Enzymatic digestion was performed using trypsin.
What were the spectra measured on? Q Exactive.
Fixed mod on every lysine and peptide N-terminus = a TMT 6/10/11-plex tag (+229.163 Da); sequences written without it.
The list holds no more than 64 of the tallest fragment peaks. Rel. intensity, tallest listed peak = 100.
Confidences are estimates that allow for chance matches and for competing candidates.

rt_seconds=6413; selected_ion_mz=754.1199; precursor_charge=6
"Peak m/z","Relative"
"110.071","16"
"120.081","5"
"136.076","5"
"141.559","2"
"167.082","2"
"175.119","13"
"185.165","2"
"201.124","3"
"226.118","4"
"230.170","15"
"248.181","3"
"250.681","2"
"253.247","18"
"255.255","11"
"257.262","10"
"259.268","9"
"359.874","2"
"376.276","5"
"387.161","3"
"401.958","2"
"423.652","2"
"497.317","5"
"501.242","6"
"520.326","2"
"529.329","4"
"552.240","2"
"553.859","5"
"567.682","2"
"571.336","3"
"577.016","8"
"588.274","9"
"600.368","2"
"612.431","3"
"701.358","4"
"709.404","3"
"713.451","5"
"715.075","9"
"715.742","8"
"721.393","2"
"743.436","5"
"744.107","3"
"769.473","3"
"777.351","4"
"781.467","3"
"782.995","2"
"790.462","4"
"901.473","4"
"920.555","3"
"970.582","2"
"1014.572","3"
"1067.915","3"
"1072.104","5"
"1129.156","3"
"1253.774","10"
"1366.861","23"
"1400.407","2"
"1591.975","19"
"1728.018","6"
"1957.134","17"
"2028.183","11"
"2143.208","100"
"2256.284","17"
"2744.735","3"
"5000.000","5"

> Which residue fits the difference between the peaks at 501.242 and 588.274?
gap=87.032; residue=serine (S); residue mass=87.032

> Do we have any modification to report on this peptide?
None to report.

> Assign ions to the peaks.
175.12 y1+ +R; 501.24 y4+ +PND; 588.27 y5+ +S; 701.36 y6+ +L; 901.47 y8+ +TV; 920.56 y15++; 497.32 b5++; 553.86 b6++ +I; 1253.77 b7+ +F; 1366.86 b8+ +L; 1591.98 b10+ +PQ; 577.02 b11+++ +H; 1957.13 b13+ +ID; 2028.18 b14+ +A; 2143.21 b15+ +D; 1072.10 b15++; 715.08 b15+++; 2256.28 b16+ +L; 790.46 b17+++ +I; 387.16 y3-NH3+; 769.47 y12-H2O++; 201.12 int. TV; 226.12 int. PQ; 529.33 int. NGK; 600.37 int. NGKA; 709.40 int. PHTIFL; 110.07 imm. H; 120.08 imm. F; 230.17 cleaved tag

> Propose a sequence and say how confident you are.
  AKPHTIFLPQHIDADLILVVLNGKAILTVLSPNDR	high

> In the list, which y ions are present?
y1, y4, y5, y6, y8 and y15.